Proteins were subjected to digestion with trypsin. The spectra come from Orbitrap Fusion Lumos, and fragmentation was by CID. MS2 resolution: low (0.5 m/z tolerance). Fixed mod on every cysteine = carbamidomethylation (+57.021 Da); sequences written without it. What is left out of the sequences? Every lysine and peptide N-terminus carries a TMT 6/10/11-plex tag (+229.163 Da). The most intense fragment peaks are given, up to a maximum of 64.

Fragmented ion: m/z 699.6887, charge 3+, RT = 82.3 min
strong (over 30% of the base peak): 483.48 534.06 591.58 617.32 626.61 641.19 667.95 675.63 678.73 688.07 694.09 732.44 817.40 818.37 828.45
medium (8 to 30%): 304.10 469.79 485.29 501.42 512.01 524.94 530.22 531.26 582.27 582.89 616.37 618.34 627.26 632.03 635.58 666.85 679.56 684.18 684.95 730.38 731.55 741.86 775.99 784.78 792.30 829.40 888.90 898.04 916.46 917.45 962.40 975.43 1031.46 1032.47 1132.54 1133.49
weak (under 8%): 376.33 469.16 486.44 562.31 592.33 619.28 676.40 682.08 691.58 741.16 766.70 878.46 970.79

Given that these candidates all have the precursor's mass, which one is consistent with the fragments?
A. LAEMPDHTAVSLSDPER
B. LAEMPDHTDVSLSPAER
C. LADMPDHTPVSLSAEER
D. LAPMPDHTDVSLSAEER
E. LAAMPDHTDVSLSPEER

Answer: E, LAAMPDHTDVSLSPEER. Matched fragment ions of the b and y series: 5 for A, 4 for B, 4 for C, 4 for D and 20 for E.

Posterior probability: 0.99
What each peak is: 591.58 b9++; 641.19 b10++; 617.32 y5; 817.40 y7; 534.06 b8++; 483.48 b7++; 828.45 b6; 616.37 b4; 530.22 y4; 635.58 y11++; 916.46 y8; 618.34 y5 iso1; 829.40 b6 iso1; 1031.46 y9; 304.10 y2; 730.38 y6; 582.27 b9-H2O++; 1132.54 y10; 632.03 b10-H2O++; 531.26 y4 iso1; 524.94 b8-H2O++; 485.29 b3